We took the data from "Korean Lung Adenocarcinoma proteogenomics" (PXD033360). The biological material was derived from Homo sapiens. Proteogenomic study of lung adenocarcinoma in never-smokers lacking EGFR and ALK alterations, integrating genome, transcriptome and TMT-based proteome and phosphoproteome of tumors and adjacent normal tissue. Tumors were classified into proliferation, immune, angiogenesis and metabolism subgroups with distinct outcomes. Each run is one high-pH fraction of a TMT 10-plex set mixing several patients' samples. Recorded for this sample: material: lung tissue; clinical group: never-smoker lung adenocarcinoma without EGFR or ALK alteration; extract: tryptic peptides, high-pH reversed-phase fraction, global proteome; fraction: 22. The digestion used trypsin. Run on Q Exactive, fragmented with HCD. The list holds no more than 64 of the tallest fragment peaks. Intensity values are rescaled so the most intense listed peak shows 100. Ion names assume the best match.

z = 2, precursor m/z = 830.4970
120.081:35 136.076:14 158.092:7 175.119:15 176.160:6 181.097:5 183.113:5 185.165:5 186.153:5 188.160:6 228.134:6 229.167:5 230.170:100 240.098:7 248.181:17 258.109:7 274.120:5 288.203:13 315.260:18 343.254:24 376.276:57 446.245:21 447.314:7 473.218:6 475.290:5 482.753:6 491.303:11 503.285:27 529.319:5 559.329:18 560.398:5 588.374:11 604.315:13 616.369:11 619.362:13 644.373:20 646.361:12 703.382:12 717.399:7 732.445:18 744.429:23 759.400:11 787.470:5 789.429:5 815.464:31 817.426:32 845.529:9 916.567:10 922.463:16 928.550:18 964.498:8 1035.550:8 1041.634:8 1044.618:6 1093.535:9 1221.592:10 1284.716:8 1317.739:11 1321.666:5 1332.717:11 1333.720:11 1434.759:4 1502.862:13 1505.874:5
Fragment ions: 376.276 (y1 +K[TMT6plex]), 491.303 (y2 +D), 619.362 (y3 +Q), 732.445 (y4 +L), 845.529 (y5 +I), 916.567 (y6 +A), 1044.618 (y7 +Q), 1317.739 (y9 +C[Carbamidomethyl]I), 343.254 (b1 +[TMT6plex]-I), 503.285 (b2 +C[Carbamidomethyl]), 616.369 (b3 +I), 744.429 (b4 +Q), 815.464 (b5 +A), 928.550 (b6 +I), 1041.634 (b7 +L), 1284.716 (b9 +QD), 315.260 (a1), 475.290 (a2), 588.374 (a3), 787.470 (a5), 473.218 (internal-C[Carbamidomethyl]IQA), 230.170 (intact tag)
Rank 1: [TMT6plex]-IC[Carbamidomethyl]IQAILQDK[TMT6plex] (prob. 0.99)
Mass error: -0.0 ppm | Intensity explained: 50% | Bonds covered: 9 of 9 | Source protein: Transmembrane protein 214 (TMEM214, Q6NUQ4) | Position in protein: 221-230 | Precursor neutral mass: 1658.979 Da